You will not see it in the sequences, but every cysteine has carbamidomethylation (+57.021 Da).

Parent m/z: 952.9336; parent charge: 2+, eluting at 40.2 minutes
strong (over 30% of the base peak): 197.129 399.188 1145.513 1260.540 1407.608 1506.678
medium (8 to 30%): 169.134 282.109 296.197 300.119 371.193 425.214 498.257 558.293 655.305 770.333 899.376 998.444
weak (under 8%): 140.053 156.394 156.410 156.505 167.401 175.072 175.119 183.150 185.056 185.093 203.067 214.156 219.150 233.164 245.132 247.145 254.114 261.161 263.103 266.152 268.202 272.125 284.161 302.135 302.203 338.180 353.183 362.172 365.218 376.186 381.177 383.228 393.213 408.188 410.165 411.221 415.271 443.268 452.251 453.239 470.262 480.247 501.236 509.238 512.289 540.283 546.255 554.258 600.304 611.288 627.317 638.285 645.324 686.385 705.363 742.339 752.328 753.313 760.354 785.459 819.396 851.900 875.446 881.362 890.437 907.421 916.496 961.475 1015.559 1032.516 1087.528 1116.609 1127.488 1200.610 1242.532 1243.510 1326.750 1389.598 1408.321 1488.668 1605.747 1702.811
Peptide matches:
1. DSPVVFDFVEDTESYR 0.99
PTMs: none
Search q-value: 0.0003
Measured neutral mass: 1903.853 Da
Order taken from the database: D1-S2
Fragment matches:
ion	m/z
int(PV-CO)	169.134
a_2	175.072
y_1	175.119
b_2-H2O	185.056
int(SP)	185.093
int(PV)	197.129
b_2	203.067
int(VF-CO)	219.150
int(VF)	247.145
int(FD)	263.103
int(SPV-H2O)	266.152
a_3	272.125
b_3-H2O	282.109
int(SPV)	284.161
int(PVV)	296.197
b_3	300.119
y_2	338.180
int(VFD)	362.172
a_4	371.193
int(FVE)	376.186
b_4-H2O	381.177
int(SPVV)	383.228
b_4	399.188
y_3-NH3	408.188
y_3	425.214
int(PVVF)	443.268
a_5	470.262
b_5-H2O	480.247
b_5	498.257
int(VFDF)	509.238
y_4	554.258
int(PVVFD)	558.293
b_6-H2O	627.317
y_5-NH3	638.285
b_6	645.324
y_5	655.305
int(PVVFDF)	705.363
b_7-H2O	742.339
y_6-H2O	752.328
y_6-NH3	753.313
b_7	760.354
y_6	770.333
y_14²⁺	851.900
y_7-H2O	881.362
y_7	899.376
b_8	907.421
y_8	998.444
y_9	1145.513
y_10-H2O	1242.532
y_10-NH3	1243.510
y_10	1260.540
y_11-H2O	1389.598
y_11	1407.608
y_12-H2O	1488.668
y_12	1506.678
y_13	1605.747
y_14	1702.811

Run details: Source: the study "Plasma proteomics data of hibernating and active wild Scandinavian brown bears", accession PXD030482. Source organism: Ursus arctos arctos. The sample: material: blood plasma (EDTA); extract: 50K MWCO filter permeate. Digest: trypsin. Which instrument and fragmentation? Q Exactive HF and HCD.